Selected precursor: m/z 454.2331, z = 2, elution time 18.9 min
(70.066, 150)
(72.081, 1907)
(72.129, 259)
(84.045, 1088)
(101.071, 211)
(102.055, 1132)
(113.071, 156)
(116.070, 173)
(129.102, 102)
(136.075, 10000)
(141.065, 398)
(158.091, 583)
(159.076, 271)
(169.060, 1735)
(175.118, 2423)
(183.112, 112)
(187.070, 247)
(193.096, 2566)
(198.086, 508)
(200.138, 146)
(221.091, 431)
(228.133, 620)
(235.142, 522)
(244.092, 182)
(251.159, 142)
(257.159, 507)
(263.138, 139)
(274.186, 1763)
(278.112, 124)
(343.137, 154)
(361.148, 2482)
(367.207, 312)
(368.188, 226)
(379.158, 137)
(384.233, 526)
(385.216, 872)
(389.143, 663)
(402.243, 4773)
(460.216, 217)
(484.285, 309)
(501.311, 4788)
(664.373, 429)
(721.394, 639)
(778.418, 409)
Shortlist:
1. EGGYVQVR | 99%
Molecular formula: C39H62N12O13; Bond coverage: 7 of 7; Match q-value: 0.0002; From protein: Large ribosomal subunit protein uL2 (rplB, A0A0K2GAK5); Location: 168-175; Observed mass: 906.452 Da
Fragment annotation:
Y immonium 136.075
y4 501.311
y3 402.243
int GY-CO 193.096
y1 175.118
V immonium 72.081
y2 274.186
b2-H2O 169.060
a1 102.055
E-H2O immonium 84.045
y3-NH3 385.216
b4-H2O 389.143
y6 721.394
int VQ 228.133
y1-NH3 158.091
y3-H2O 384.233
int YV-CO 235.142
y2-NH3 257.159
int GY 221.091
y5 664.373
y7 778.418
y4-NH3 484.285
a2 159.076
b2 187.070
Q immonium 101.071
b3 244.092
int VQ-CO 200.138
y4²⁺ 251.159
int YV 263.138
int GGY 278.112

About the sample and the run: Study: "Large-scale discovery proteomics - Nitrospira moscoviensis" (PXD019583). Biological source: Nitrospira moscoviensis. The sample: run type: fraction series; strain: M-1; genome: NZ_CP011801.1; material: cells; medium: NOB mineral salts medium with nitrite; setting: membrane bioreactor, steady state; extract: soluble protein fraction, high pH reversed-phase fractionated; fraction: high pH fraction 2. enzyme=trypsin. These spectra were measured on Q Exactive.